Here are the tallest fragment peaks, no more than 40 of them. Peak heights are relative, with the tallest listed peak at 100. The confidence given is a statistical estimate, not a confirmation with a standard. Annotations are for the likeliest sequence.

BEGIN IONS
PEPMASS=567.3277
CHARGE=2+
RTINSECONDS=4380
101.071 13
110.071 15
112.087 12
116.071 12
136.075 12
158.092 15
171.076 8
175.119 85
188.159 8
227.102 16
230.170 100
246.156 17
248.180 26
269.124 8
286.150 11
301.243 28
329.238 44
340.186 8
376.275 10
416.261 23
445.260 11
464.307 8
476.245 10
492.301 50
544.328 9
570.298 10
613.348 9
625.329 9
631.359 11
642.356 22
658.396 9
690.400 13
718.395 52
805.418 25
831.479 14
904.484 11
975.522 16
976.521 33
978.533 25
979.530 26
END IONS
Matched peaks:
101.071  Imm-Q
112.087  Imm-R-NH3
136.075  Imm-Y
158.092  y1-NH3
175.119  y1
227.102  PE internal
230.170  whole tag
286.150  y2-NH3
301.243  a1
329.238  b1
340.186  PEL internal
416.261  y3
464.307  a2
492.301  b2
625.329  y5-NH3
642.356  y5
690.400  a4
718.395  b4
805.418  y6
831.479  b5
Peptide: [TMT6plex]-VYPELQR (confidence 99%)
PTMs: a TMT 6/10/11-plex tag on the N-terminus
Cleavages seen: 5 of 6
Source protein: Focadhesin (Focad, A2AKG8)
Protein positions: 557-563
Measured neutral mass: 1132.641 Da
Residues whose order the peaks leave open: P3-E4

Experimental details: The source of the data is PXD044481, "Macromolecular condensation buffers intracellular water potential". organism=Mus musculus. Conditions of this sample: material: primary lung fibroblasts; tmt channels: control, hypoosmotic, hyperosmotic, low temperature, high temperature (duplicates) mixed in one run. Proteins were cut into peptides with trypsin. Recorded with HCD fragmentation (instrument: Q Exactive).